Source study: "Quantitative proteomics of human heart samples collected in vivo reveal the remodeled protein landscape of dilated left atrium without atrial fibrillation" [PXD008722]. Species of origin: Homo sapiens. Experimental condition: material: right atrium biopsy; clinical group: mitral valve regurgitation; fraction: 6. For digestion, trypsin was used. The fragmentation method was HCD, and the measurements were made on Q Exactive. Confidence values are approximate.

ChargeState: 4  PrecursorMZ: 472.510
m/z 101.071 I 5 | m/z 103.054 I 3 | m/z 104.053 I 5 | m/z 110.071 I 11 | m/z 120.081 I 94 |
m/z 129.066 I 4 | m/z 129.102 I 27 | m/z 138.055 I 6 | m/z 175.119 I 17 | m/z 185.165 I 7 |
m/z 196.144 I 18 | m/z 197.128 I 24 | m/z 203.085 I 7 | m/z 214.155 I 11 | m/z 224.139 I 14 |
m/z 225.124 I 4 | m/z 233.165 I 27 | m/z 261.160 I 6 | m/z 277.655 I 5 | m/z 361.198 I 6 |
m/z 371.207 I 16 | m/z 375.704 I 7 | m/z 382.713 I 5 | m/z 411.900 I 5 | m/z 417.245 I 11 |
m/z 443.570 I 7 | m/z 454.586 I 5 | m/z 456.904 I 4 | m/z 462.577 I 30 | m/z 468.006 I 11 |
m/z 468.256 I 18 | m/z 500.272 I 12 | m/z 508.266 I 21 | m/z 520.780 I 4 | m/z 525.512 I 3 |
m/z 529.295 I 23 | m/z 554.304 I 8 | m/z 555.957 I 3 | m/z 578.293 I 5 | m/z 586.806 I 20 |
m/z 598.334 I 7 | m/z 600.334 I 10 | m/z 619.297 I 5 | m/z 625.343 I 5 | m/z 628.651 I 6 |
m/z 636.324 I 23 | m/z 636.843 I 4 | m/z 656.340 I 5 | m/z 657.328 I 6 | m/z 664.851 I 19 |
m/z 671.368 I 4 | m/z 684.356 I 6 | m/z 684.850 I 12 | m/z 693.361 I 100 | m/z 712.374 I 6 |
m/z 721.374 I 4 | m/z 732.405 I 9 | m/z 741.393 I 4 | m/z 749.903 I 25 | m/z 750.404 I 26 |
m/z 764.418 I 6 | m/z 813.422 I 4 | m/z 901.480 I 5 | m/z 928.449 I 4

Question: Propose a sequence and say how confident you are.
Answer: QLFLGGVDRHKQFWR
Match probability: 0.99

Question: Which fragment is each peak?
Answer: 175.119 (y1), 361.198 (y2), 508.266 (y3), 636.324 (y4), 764.418 (y5), 382.713 (y5^2), 901.480 (y6), 529.295 (y7^2), 586.806 (y8^2), 664.851 (y10^2), 443.570 (y10^3), 693.361 (y11^2), 462.577 (y11^3), 749.903 (y12^2), 500.272 (y12^3), 619.297 (y4-NH3), 520.780 (y7-NH3^2), 578.293 (y8-NH3^2), 656.340 (y10-NH3^2), 684.356 (y11-H2O^2), 684.850 (y11-NH3^2), 741.393 (y12-NH3^2), 224.139 (b2-H2O), 225.124 (b2-NH3), 371.207 (b3-H2O), 598.334 (b6-H2O), 101.071 (a1), 214.155 (a2), 468.006 (prec-H2O^4), 468.256 (prec-NH3^4), 233.165 (LF-CO internal), 261.160 (LF internal), 110.071 (imm(H)), 120.081 (imm(F)), 750.404 (y12^2 isotope)

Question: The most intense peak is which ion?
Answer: m/z 693.361 represents y11^2, namely the last 11 residues (GGVDRHKQFWR), charge 2+.

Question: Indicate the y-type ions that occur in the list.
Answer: y1, y2, y3, y4, y5, y6, y7, y8, y10, y11 and y12.

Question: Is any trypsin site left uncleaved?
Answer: The sequence shows 2: after R9 and K11.

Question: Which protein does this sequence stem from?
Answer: ADP/ATP translocase 1 (SLC25A4, P12235), residues 97 to 111.